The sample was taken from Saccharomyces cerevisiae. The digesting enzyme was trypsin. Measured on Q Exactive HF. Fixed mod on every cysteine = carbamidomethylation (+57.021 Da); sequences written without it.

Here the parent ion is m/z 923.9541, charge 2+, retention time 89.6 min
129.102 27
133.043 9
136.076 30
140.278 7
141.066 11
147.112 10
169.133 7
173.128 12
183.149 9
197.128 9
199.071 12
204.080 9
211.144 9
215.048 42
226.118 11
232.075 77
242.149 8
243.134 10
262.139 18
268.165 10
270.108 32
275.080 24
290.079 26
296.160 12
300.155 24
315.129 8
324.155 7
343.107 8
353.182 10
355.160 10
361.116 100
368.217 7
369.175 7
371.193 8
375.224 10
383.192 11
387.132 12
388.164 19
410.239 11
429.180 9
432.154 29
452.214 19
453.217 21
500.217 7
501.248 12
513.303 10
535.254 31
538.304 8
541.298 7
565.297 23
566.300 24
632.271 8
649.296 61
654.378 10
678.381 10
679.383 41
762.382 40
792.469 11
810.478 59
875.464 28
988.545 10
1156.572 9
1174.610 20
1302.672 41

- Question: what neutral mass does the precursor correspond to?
  Computed: 1845.894 Da. Method: (m/z − 1.00728) × 2.

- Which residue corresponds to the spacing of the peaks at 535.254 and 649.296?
  The gap comes to 114.042. The residue that fits is asparagine (N), residue mass 114.043.

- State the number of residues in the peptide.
  A total of 17 residues.

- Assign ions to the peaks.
  361.12: b3 | 232.08: b2 | 649.30: y5 | 1302.67: y12 | 762.38: y6 | 535.25: y4 | 432.15: b4 | 875.46: y7 | 129.10: y1-H2O | 290.08: CE internal | 300.16: GEI internal | 275.08: NC internal | 1174.61: y10 | 388.16: LNC internal | 262.14: y2 | 501.25: LLNC internal | 243.13: EI internal | 375.22: y3 | 147.11: y1 | 988.55: y8 | 133.04: imm. C(cam) | 204.08: a2 | 371.19: EALG internal | 343.11: b3-H2O | 632.27: y5-NH3 | 315.13: GAGE internal | 242.15: ALG internal

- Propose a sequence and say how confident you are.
  ACEALGAGEILLNCIDK, high, 99%

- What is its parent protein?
  Imidazole glycerol phosphate synthase hisHF (HIS7, P33734), residues 457 to 473.

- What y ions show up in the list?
  y1, y2, y3, y4, y5, y6, y7, y8, y10 and y12.

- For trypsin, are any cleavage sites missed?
  None were missed.

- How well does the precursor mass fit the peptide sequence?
  That is an error of -1.5 ppm, since the calculated m/z is 923.9555.